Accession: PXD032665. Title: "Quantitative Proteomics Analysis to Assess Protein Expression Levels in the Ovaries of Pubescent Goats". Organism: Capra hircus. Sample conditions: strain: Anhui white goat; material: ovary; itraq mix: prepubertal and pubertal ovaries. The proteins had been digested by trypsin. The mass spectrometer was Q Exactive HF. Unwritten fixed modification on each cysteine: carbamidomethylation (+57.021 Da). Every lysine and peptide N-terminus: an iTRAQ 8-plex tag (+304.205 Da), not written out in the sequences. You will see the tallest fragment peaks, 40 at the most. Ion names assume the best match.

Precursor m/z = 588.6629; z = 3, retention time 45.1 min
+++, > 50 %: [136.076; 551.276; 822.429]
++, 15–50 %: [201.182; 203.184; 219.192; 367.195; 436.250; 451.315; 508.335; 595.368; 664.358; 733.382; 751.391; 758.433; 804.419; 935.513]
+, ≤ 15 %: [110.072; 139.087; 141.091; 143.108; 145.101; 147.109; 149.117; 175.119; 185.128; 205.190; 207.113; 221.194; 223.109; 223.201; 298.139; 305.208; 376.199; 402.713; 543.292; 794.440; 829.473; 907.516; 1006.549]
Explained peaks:
y1+ +K: 451.32
y2+ +G: 508.34
y3+ +S: 595.37
y4+ +Y: 758.43
y5+ +A: 829.47
b1+ +M: 436.25
b2+ +D: 551.28
b3+ +L: 664.36
b4+ +S: 751.39
b5+ +A: 822.43
b6+ +L: 935.51
b7+ +A: 1006.55
b4-H2O+: 733.38
b5-H2O+: 804.42
a6+: 907.52
int. AL: 185.13
imm(Y): 136.08
tag ion: 305.21
Top candidate: MDLSALAYSGK
Confidence: 0.99
Modifications: only the fixed ones
Elemental formula: C64[13C]14H130N18[15N]2O23S
Precursor error: -4.5 ppm
Matched intensity: 71%
Measured neutral mass: 1762.967 Da
Residues the ladder does not order: none